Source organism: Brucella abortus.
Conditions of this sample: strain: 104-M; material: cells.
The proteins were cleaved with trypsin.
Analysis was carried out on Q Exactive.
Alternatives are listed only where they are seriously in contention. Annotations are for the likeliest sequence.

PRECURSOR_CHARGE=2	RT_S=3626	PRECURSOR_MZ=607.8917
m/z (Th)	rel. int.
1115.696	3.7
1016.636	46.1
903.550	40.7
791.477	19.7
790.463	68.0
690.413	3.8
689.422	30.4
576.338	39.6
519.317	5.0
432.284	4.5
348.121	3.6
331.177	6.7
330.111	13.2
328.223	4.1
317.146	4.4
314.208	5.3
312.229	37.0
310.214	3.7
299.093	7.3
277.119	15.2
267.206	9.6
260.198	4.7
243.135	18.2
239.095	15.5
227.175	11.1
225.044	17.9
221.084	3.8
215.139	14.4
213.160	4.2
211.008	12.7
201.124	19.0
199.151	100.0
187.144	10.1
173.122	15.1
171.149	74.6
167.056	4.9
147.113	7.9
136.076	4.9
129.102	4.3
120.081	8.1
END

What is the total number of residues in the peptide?
Length: 12 residues.

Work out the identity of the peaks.
147.113 y1
260.198 y2
432.284 y4
519.317 y5
576.338 y6
689.422 y7
790.463 y8
903.550 y9
1016.636 y10
1115.696 y11
312.229 b3
129.102 y1-H2O
314.208 y3-NH3
171.149 a2
187.144 int(LT-CO)
213.160 int(VL)
215.139 int(LT)
227.175 int(LL)
310.214 int(LLT-H2O)
317.146 int(GSTA)
328.223 int(LLT)

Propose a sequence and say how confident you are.
VVLLTLGSTALK
How sure: secure, 99%

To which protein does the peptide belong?
Lipase (BruAb2_0923, Q576X5), residues 253 to 264.

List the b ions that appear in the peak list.
b3.

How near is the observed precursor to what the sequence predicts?
The calculated m/z comes out at 607.8896, for an error of +3.5 ppm.